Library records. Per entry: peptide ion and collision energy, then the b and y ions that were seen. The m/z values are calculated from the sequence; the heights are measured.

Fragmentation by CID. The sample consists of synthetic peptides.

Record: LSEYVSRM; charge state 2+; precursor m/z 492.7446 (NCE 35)
150.058 | 8 y1; 201.123 | 28 b2; 246.634 | 3 y4++; 306.159 | 19 y2; 328.165 | 4 y5++; 330.166 | 16 b3;
392.687 | 3 y6++; 393.191 | 100 y3; 418.219 | 40 b7++; 436.203 | 6 y7++; 592.298 | 27 b5; 655.323 | 73 y5;
679.330 | 5 b6; 784.366 | 75 y6; 835.431 | 41 b7; 871.398 | 19 y7

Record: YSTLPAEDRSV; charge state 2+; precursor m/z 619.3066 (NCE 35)
251.103 | 2 b2; 352.150 | 5 b3; 361.219 | 1 y3; 387.193 | 8 y7++; 443.735 | 3 y8++; 465.234 | 13 b4;
476.246 | 9 y4; 494.259 | 3 y9++; 517.251 | 2 b9++; 560.767 | 10 b10++; 562.287 | 3 b5; 605.289 | 3 y5;
676.326 | 3 y6; 762.367 | 2 b7; 773.379 | 100 y7; 886.463 | 5 y8; 987.511 | 6 y9

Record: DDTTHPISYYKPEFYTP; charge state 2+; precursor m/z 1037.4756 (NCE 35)
570.215 | 20 b5; 667.268 | 2 b6; 752.872 | 7 y12++; 753.345 | 10 y6; 774.354 | 2 b13++; 780.352 | 19 b7;
821.401 | 5 y13++; 847.888 | 3 b14++; 867.384 | 11 b8; 871.925 | 1 y14++; 881.440 | 6 y7; 922.449 | 15 y15++;
929.420 | 29 b15++; 979.962 | 100 y16++; 1044.504 | 1 y8; 1193.511 | 35 b10; 1207.567 | 5 y9; 1294.599 | 7 y10;
1321.606 | 20 b11; 1407.683 | 2 y11; 1504.736 | 29 y12; 1547.701 | 3 b13; 1694.770 | 2 b14; 1857.833 | 2 b15

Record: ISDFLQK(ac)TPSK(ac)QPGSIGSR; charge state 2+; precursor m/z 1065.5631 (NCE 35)
319.172 | 2 y3; 432.257 | 2 y4; 463.219 | 2 b4; 519.289 | 1 y5; 576.310 | 4 y6; 578.309 | 2 y11++;
673.363 | 61 y7; 704.361 | 3 b6; 713.886 | 1 y13++; 729.385 | 1 b12++; 777.912 | 2 b13++; 801.421 | 20 y8;
806.422 | 3 b14++; 834.457 | 3 y15++; 874.467 | 11 b7; 907.992 | 9 y16++; 934.991 | 2 b17++; 965.505 | 5 y17++;
971.527 | 5 y9; 975.515 | 21 b8; 1009.021 | 2 y18++; 1058.559 | 2 y10; 1155.612 | 100 y11; 1159.599 | 3 b10;
1256.659 | 42 y12; 1329.705 | 11 b11; 1426.765 | 12 y13; 1457.763 | 34 b12; 1554.816 | 7 b13; 1611.838 | 1 b14;
1698.870 | 3 b15; 1811.954 | 7 b16; 1868.975 | 1 b17

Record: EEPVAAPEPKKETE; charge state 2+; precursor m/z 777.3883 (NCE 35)
259.092 | 1 b2; 356.145 | 2 b3; 378.151 | 2 y3; 455.214 | 3 b4; 479.248 | 1 y8++; 506.246 | 4 y4;
514.767 | 3 y9++; 524.769 | 5 b10++; 526.251 | 6 b5; 550.285 | 6 y10++; 597.288 | 15 b6; 599.819 | 2 y11++;
634.341 | 3 y5; 648.346 | 100 y12++; 653.338 | 6 b12++; 694.341 | 8 b7; 703.862 | 17 b13++; 712.867 | 10 y13++;
731.393 | 24 y6; 823.383 | 6 b8; 860.436 | 3 y7; 957.489 | 70 y8; 1028.526 | 25 y9; 1048.531 | 3 b10;
1099.563 | 16 y10; 1176.626 | 5 b11; 1198.631 | 2 y11; 1295.684 | 5 y12; 1305.668 | 2 b12

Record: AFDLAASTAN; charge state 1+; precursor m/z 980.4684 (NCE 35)
463.215 | 11 y5; 518.261 | 9 b5; 534.252 | 5 y6; 589.298 | 43 b6; 647.336 | 4 y7; 676.330 | 27 b7;
762.363 | 16 y8; 777.378 | 45 b8; 848.415 | 100 b9

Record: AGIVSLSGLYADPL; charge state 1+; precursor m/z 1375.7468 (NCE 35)
541.334 | 1 b6; 628.366 | 2 b7; 685.388 | 3 b8; 748.388 | 1 y7; 798.472 | 14 b9; 835.420 | 3 y8;
948.504 | 1 y9; 961.535 | 19 b10; 1032.572 | 18 b11; 1035.536 | 3 y10; 1134.604 | 1 y11; 1147.599 | 100 b12;
1244.652 | 4 b13

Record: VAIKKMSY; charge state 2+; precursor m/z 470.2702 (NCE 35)
171.113 | 16 b2; 182.081 | 22 y1; 269.113 | 28 y2; 284.197 | 3 b3; 328.675 | 2 y5++; 336.217 | 1 b6++;
379.733 | 15 b7++; 385.217 | 93 y6++; 400.154 | 2 y3; 412.292 | 8 b4; 420.736 | 100 y7++; 528.249 | 22 y4;
540.387 | 4 b5; 656.344 | 50 y5; 671.427 | 30 b6; 758.459 | 22 b7; 769.428 | 51 y6; 840.465 | 16 y7

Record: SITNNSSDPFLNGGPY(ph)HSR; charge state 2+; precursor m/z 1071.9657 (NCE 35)
399.210 | 2 y3; 530.257 | 2 b5; 540.735 | 2 y9++; 617.289 | 2 b6; 662.795 | 3 y11++; 739.292 | 6 y5;
796.314 | 7 y6; 807.341 | 2 y14++; 819.348 | 15 b8; 853.335 | 18 y7; 864.362 | 2 y15++; 916.401 | 1 b9;
921.384 | 4 y16++; 967.378 | 14 y8; 971.908 | 12 y17++; 984.910 | 1 b18++; 1028.450 | 3 y18++; 1063.469 | 5 b10;
1080.462 | 4 y9; 1176.553 | 4 b11; 1227.531 | 5 y10; 1290.596 | 2 b12; 1324.583 | 100 y11; 1347.618 | 2 b13;
1404.639 | 2 b14; 1439.610 | 5 y12; 1526.642 | 4 y13; 1613.674 | 3 y14; 1881.780 | 2 b17; 1968.812 | 1 b18